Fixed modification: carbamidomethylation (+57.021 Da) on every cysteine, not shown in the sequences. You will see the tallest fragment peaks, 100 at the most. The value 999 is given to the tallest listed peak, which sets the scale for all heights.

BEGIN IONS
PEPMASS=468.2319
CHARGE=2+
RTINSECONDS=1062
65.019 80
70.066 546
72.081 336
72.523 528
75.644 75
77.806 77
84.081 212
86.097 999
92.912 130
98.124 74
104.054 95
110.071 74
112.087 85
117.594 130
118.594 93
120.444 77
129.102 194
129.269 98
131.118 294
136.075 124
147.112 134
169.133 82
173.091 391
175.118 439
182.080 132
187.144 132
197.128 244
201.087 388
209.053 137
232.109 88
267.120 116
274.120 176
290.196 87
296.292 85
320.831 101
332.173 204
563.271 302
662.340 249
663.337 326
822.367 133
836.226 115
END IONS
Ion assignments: 86.10 [imm L/I], 175.12 [y1], 72.08 [imm V], 563.27 [y5], 662.34 [y6], 274.12 [b2], 822.37 [y7]
Candidate peptides:
1. ICVTATDR 99%
Modifications: only the fixed ones
Elemental formula: C37H66N12O14S
Calculated mass: 934.4542 Da
Precursor mass error: -5.3 ppm
Share of listed intensity explained: 31%
Protein: Uncharacterized protein (NITMOv2_4307, A0A0K2GI88)
Position in protein: 151-158
Measured neutral mass: 934.449 Da
Order taken from the database: T4-D7

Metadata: Biological source: Nitrospira moscoviensis. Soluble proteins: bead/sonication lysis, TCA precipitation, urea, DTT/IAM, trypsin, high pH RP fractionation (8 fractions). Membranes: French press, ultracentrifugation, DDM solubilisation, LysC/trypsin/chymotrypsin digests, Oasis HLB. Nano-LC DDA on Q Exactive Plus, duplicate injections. Recorded for this sample: run type: fraction series; strain: M-1; genome: NZ_CP011801.1; material: cells; medium: NOB mineral salts medium with nitrite; setting: membrane bioreactor, steady state; extract: soluble protein fraction, high pH reversed-phase fractionated; fraction: high pH fraction 8. Digestion of the proteins employed trypsin.